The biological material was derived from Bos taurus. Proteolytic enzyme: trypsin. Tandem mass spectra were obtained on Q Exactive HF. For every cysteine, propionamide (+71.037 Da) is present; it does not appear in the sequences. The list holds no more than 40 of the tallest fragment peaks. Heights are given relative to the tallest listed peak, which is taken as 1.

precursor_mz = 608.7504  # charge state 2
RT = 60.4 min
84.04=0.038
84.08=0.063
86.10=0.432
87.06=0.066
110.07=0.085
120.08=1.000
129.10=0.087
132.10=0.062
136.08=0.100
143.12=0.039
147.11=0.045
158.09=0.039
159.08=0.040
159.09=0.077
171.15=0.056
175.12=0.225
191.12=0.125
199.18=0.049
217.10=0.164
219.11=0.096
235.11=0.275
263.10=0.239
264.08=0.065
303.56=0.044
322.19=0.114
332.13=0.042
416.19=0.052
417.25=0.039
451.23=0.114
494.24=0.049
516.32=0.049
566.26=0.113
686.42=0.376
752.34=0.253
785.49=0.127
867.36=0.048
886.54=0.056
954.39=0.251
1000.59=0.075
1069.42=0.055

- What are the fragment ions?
  120.08: imm. F | 235.11: a2 | 752.34: y5 | 954.39: y7 | 263.10: b2 | 175.12: y1 | 451.23: y3 | 322.19: y2 | 566.26: y4 | 159.09: imm. W | 1069.42: y8 | 867.36: y6 | 332.13: b3-H2O | 158.09: y1-NH3 | 84.04: imm. E-H2O

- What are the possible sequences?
  FDSDWDEFR
Estimated confidence: 99%
Runners-up: none